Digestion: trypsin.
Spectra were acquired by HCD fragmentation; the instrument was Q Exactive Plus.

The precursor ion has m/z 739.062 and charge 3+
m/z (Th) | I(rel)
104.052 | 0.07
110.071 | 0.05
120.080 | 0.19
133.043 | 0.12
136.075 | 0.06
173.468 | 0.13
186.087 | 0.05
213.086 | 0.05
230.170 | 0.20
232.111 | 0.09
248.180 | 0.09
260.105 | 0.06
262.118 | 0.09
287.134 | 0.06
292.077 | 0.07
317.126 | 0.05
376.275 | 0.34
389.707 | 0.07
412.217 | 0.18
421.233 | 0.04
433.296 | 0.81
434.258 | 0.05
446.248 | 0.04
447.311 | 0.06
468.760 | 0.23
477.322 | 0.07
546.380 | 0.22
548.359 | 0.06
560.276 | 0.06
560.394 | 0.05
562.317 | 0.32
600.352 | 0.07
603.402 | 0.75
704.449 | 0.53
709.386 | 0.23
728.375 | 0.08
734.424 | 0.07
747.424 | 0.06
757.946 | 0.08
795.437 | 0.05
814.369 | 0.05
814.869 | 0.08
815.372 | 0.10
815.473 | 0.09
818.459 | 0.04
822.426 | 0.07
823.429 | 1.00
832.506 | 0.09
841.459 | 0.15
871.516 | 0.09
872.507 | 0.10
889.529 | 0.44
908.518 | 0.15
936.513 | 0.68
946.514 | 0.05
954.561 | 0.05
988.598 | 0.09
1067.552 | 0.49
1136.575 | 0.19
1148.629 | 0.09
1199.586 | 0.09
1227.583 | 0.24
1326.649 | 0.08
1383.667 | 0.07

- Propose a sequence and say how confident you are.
    (tmt)-GFQFNIMC(cam)VGQTGLGK(tmt) [0.99]

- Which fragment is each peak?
  376.275 y1, 433.296 y2, 546.380 y3, 603.402 y4, 704.449 y5, 832.506 y6, 889.529 y7, 988.598 y8, 1148.629 y9, 434.258 b2, 562.317 b3, 709.386 b4, 823.429 b5, 936.513 b6, 1067.552 b7, 1227.583 b8, 1326.649 b9, 1383.667 b10, 815.473 y6-NH3, 871.516 y7-H2O, 872.507 y7-NH3, 795.437 a5, 908.518 a6, 1199.586 a8, 186.087 internal GQ, 232.111 internal C(cam)V-CO, 260.105 internal C(cam)V, 262.118 internal FN, 287.134 internal GQT, 292.077 internal MC(cam), 317.126 internal C(cam)VG, 104.052 M immonium, 120.080 F immonium, 133.043 C(cam) immonium, 230.170 tag ion

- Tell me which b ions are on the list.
  b2, b3, b4, b5, b6, b7, b8, b9 and b10.

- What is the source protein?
  Putative GTP binding protein (CTHT_0001700, G0RZ49, Chaetomium thermophilum), residues 32 to 47.

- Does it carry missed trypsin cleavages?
  Zero missed sites.